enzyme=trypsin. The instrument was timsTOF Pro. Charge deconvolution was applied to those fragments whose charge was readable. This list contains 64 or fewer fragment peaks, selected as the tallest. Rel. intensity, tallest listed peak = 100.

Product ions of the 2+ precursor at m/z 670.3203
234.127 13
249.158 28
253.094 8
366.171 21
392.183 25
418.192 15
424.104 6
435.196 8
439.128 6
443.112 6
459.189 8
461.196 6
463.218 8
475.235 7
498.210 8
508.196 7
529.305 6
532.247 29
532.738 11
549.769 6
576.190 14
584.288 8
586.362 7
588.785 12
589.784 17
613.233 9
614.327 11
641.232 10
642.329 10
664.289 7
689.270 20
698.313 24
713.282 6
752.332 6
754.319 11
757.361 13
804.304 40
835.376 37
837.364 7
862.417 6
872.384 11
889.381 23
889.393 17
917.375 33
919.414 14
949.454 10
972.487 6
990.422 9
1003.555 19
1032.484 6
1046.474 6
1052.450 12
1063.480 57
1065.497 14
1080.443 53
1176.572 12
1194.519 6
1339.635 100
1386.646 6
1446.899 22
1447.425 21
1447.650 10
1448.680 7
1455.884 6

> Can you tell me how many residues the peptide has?
10 amino acid residues.

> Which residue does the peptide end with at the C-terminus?
Lysine, i.e. K.

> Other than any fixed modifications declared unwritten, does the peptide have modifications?
Yes, namely carbamidomethylation on C7.

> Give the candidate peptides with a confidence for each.
YLDLHDC[+57.0215]YLK - 0.99

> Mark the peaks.
precursor+ at 1339.635 | y8+ at 1063.480 | b8+ at 1080.443 | y6+ at 835.376 | b7+ at 917.375 | y8++ at 532.247 | a2+ at 249.158 | b3+ at 392.183 | y5+ at 698.313 | a7+ at 889.381 | y6++ at 418.192 | int HDC[+57.0215]Y at 576.190 | b6+ at 757.361 | y9++ at 588.785 | y9+ at 1176.572 | a8+ at 1052.450 | a5+ at 614.327 | b5+ at 642.329 | b7++ at 459.189 | y8-NH3+ at 1046.474 | int DC[+57.0215]Y at 439.128